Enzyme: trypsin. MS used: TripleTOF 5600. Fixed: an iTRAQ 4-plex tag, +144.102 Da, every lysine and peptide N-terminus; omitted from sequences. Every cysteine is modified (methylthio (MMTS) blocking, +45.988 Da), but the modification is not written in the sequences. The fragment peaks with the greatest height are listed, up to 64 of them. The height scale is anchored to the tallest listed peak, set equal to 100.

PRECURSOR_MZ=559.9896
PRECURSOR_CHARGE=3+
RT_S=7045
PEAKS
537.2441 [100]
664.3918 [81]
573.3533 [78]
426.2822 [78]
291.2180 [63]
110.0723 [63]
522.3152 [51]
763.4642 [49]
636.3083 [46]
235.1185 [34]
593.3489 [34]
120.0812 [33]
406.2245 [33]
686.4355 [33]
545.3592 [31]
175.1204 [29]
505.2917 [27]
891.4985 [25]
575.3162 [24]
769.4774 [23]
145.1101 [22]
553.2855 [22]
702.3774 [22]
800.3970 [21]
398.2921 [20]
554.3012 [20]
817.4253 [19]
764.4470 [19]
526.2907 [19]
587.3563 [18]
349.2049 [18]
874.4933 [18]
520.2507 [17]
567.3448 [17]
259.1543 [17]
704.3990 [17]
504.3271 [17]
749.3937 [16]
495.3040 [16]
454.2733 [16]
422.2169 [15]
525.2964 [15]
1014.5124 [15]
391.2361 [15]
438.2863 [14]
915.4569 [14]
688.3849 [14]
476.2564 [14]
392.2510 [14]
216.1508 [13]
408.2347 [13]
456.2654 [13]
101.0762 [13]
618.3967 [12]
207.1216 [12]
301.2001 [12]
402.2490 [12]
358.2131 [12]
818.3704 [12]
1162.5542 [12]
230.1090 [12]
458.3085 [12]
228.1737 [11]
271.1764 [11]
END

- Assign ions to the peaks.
  y6: 664.3918
b4: 573.3533
b3: 426.2822
imm. H: 110.0723
y4: 522.3152
y7: 763.4642
int(PH): 235.1185
y5: 593.3489
imm. F: 120.0812
b5: 686.4355
a4: 545.3592
y1: 175.1204
y4-17: 505.2917
y8: 891.4985
b6-18: 769.4774
tag ion: 145.1101
a3: 398.2921
y8-17: 874.4933
y3-17: 408.2347
int(PLF): 358.2131
y2-17: 271.1764

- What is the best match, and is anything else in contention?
  APLFLTQVAAPHLR
Assignment confidence: probable

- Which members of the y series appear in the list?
  y1, y4, y5, y6, y7 and y8.

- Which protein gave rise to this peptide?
  Pteridine reductase (DN052_07540, A0A2W1K7W8), residues 118 to 131.

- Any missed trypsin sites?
  None were missed.

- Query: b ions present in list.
  b3, b4 and b5.